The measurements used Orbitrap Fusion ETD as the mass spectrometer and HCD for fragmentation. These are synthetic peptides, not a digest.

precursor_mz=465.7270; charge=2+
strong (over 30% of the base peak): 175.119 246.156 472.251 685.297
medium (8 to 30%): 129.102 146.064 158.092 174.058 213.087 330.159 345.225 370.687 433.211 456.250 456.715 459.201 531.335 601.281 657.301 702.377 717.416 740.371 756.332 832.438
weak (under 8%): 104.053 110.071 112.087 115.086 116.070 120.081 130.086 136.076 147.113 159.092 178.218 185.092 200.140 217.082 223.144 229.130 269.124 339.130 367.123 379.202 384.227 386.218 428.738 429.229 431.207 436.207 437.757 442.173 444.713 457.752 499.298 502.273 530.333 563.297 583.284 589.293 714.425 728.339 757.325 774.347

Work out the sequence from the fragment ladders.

Charge 2+ and m/z 465.7270 put the neutral mass of the precursor at 929.439 Da.

y ladder, read from the C-terminal end, beginning with water plus a proton (19.018):
y1 175.119: +156.101 = R
y2 246.156: +71.037 = A
y4 472.251: +226.095 = perhaps E + P (order unknown)
Mass difference, last y ion to MH+: 458.20 = an unread stretch

For the b series, read from the N-terminus and start from a proton (1.007):
b1 174.058: +173.051 = M with the terminal +42.01
b2 330.159: +156.101 = R
b3 459.201: +129.042 = E
b5 685.297: +226.096 = perhaps E + P (order unknown)
b6 756.332: +71.035 = A
What is left from the last b ion to MH+ less water: 156.10 = R

Result: [Acetyl]-MRE[226.096 Da]AR, incomplete where a mass is shown.

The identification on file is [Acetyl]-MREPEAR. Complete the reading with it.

226.096: PE, 226.095 by calculation
Whole peptide: calculated 929.439 Da, measured 929.439.

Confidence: 0.90
Fragment annotation: 104.053 [Imm-M]; 112.087 [Imm-R-NH3]; 146.064 [a1+]; 158.092 [y1-NH3+]; 174.058 [b1+]; 175.119 [y1+]; 229.130 [y2-NH3+]; 246.156 [y2+]; 330.159 [b2+]; 370.687 [y6-NH3++]; 379.202 [y6++]; 431.207 [a3+]; 442.173 [b3-NH3+]; 459.201 [b3+]; 472.251 [y4+]; 583.284 [y5-H2O+]; 657.301 [a5+]; 685.297 [b5+]; 728.339 [a6+]; 740.371 [y6-NH3+]; 756.332 [b6+]